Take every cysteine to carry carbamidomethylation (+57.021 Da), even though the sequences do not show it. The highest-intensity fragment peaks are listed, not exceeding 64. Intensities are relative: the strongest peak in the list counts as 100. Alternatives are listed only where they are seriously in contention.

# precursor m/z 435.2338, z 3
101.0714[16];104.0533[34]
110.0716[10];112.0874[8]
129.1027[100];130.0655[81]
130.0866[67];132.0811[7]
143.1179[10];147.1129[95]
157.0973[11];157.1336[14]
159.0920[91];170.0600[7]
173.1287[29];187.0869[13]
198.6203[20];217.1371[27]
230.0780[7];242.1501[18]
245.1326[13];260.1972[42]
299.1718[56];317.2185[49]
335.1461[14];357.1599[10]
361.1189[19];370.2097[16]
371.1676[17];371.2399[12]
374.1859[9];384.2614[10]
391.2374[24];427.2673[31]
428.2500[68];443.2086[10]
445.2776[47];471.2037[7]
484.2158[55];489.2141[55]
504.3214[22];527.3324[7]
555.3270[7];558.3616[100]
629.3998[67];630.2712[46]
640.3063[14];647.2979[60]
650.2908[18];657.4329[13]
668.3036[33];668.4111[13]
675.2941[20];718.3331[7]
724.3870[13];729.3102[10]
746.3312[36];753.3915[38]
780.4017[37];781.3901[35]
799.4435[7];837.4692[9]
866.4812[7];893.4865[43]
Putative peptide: KMNDWAIQGIK
Confidence: very strong
Alternatives: none found
Mods: none; Elemental formula: C58H94N16O16S; Theoretical neutral mass: 1302.6754 Da; Precursor mass error: +3.2 ppm; Intensity explained: 60%; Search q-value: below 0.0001; Protein match: Arginine--tRNA ligase (argS, A0AAE6IVN8); Residues whose order the peaks leave open: K1-N3
Ions assigned:
imm(Q) 101.0714
imm(M) 104.0533
y1-H2O 129.1027
y1-NH3 130.0866
y1 147.1129
imm(W) 159.0920
int(ND) 230.0780
int(IQ) 242.1501
y2 260.1972
int(IQG) 299.1718
y3 317.2185
b3-NH3 357.1599
int(MND) 361.1189
int(AIQG) 370.2097
b3 374.1859
y4-H2O 427.2673
y4-NH3 428.2500
y4 445.2776
b4-H2O 471.2037
b4 489.2141
y5 558.3616
y6 629.3998
a5 647.2979
b5 675.2941
a6 718.3331
b6-NH3 729.3102
b6 746.3312

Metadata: Experimental condition: organism: Treponema phagedenis; material: cell pellet. Protease used: trypsin. MS used: Q Exactive.